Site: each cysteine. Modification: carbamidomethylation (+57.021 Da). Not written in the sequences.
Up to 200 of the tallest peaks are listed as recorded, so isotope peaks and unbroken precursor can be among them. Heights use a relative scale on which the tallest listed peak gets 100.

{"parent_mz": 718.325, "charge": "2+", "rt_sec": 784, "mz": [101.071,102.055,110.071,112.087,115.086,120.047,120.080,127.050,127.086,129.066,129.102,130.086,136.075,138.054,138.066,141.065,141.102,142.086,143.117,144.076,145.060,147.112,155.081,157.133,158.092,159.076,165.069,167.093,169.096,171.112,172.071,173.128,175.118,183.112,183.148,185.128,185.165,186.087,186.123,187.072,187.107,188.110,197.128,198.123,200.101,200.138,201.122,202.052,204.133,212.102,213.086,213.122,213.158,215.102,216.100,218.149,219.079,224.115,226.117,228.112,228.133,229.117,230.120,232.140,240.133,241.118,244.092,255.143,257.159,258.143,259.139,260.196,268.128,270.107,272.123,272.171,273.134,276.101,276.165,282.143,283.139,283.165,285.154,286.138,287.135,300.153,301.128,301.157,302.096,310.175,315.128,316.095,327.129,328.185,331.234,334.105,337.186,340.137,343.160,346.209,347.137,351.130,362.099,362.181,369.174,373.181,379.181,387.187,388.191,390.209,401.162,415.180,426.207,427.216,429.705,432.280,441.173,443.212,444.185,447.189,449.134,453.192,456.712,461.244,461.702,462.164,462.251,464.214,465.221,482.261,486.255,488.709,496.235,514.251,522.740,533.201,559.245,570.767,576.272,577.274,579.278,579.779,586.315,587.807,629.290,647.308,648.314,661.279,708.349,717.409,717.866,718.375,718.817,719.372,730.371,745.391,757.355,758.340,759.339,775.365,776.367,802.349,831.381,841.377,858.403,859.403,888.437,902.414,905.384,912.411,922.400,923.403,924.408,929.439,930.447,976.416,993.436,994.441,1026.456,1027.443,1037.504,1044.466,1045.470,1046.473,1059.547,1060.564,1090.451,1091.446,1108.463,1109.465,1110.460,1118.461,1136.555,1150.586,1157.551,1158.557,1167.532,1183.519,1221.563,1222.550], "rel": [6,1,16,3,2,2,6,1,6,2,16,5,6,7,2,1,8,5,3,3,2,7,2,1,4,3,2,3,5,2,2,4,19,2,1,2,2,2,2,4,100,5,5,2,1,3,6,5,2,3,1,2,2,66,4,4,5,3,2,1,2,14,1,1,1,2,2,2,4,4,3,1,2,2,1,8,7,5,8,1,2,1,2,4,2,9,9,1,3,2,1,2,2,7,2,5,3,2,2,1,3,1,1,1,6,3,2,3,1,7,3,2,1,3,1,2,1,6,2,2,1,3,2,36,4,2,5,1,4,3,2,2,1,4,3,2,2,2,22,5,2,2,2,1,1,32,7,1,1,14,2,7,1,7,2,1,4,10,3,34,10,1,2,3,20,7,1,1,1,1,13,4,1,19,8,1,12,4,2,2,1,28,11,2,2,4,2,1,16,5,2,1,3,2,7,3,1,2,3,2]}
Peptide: DVLDAM(+15.99)QADANTR
Confidence in the match: 0.99
Modified residues: oxidation on M6 | Molecular formula: C56H94N18O24S | Calculated monoisotopic mass: 1434.6409 Da | Share of listed intensity explained: 64% | Bonds covered: 11 of 12 | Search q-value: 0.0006 | Measured neutral mass: 1434.635 Da | Residues whose order the peaks leave open: D1-V2
What each peak is: 175.118 (y1+) | 276.165 (y2+) | 390.209 (y3+) | 461.244 (y4+) | 576.272 (y5+) | 647.308 (y6+) | 775.365 (y7+) | 922.400 (y8+) | 461.702 (y8++) | 993.436 (y9+) | 1108.463 (y10+) | 215.102 (b2+) | 328.185 (b3+) | 443.212 (b4+) | 514.251 (b5+) | 661.279 (b6+) | 158.092 (y1-NH3+) | 259.139 (y2-NH3+) | 373.181 (y3-NH3+) | 559.245 (y5-NH3+) | 757.355 (y7-H2O+) | 758.340 (y7-NH3+) | 379.181 (y7-H2O++) | 858.403 (y8-CH4SO+) | 429.705 (y8-CH4SO++) | 453.192 (y8-NH3++) | 929.439 (y9-CH4SO+) | 976.416 (y9-NH3+) | 488.709 (y9-NH3++) | 1044.466 (y10-CH4SO+) | 1090.451 (y10-H2O+) | 1157.551 (y11-CH4SO+) | 310.175 (b3-H2O+) | 496.235 (b5-H2O+) | 187.107 (a2+) | 486.255 (a5+) | 159.076 (int. DA-CO) | 185.165 (int. VL-CO) | 186.087 (int. AN) | 187.072 (int. DA) | 200.101 (int. QA) | 201.122 (int. LD-CO) | 213.158 (int. VL) | 219.079 (int. AM(+15.99)) | 229.117 (int. LD) | 276.101 (int. M(+15.99)Q) | 287.135 (int. ANT) | 300.153 (int. LDA) | 315.128 (int. QAD) | 334.105 (int. DAM(+15.99)) | 347.137 (int. AM(+15.99)Q) | 447.189 (int. LDAM(+15.99)) | 462.164 (int. DAM(+15.99)Q) | 101.071 (immonium Q) | 112.087 (immonium R-NH3) | 188.110 (a2+ isotope) | 230.120 (int. LD isotope) | 301.157 (int. LDA isotope) | 462.251 (y4+ isotope) | 577.274 (y5+ isotope) | 648.314 (y6+ isotope) | 759.339 (y7-NH3+ isotope) | 776.367 (y7+ isotope) | 859.403 (y8-CH4SO+ isotope) | 923.403 (y8+ isotope) | 924.408 (y8+ 2nd isotope) | 930.447 (y9-CH4SO+ isotope) | 994.441 (y9+ isotope) | 1045.470 (y10-CH4SO+ isotope) | 1046.473 (y10-CH4SO+ 2nd isotope) | 1091.446 (y10-H2O+ isotope) | 1109.465 (y10+ isotope) | 1110.460 (y10+ 2nd isotope) | 1158.557 (y11-CH4SO+ isotope)

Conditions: Protease: trypsin. The instrument in this experiment was Q Exactive HF; ions were fragmented by HCD.